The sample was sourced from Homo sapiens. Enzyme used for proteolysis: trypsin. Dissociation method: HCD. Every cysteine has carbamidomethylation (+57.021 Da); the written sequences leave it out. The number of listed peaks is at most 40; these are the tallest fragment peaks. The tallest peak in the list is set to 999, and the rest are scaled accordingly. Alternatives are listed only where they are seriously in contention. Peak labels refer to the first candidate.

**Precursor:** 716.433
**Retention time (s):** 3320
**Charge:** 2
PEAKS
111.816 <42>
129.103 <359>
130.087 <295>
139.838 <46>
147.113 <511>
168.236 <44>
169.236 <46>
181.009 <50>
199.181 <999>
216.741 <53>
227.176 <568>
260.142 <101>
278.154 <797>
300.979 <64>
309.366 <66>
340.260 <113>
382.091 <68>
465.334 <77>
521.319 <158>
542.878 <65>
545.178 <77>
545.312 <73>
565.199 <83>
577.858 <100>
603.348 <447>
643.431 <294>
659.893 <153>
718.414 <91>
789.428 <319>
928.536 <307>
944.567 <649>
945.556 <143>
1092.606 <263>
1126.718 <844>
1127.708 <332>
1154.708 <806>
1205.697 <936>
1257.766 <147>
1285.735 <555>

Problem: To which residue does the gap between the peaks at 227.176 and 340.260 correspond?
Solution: A residue mass of 113.084, that of leucine or isoleucine (L/I), matches the observed gap of 113.084.

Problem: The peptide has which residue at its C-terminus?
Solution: Lysine [K].

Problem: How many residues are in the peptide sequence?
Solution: 12 residues.

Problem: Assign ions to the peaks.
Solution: a2 (199.181), y10 (1205.697), a10 (1126.718), b10 (1154.708), y2 (278.154), b8 (944.567), b2 (227.176), y1 (147.113), y10 2+ (603.348), y1-H2O (129.103), y7 (789.428), y1-NH3 (130.087), b5 (643.431), y9 (1092.606), b9 2+ (521.319), y11 2+ (659.893), b3 (340.260), y2-H2O (260.142), b10 2+ (577.858), y5 (545.312)

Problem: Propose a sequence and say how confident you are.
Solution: LILFRPFGPIMK (firm)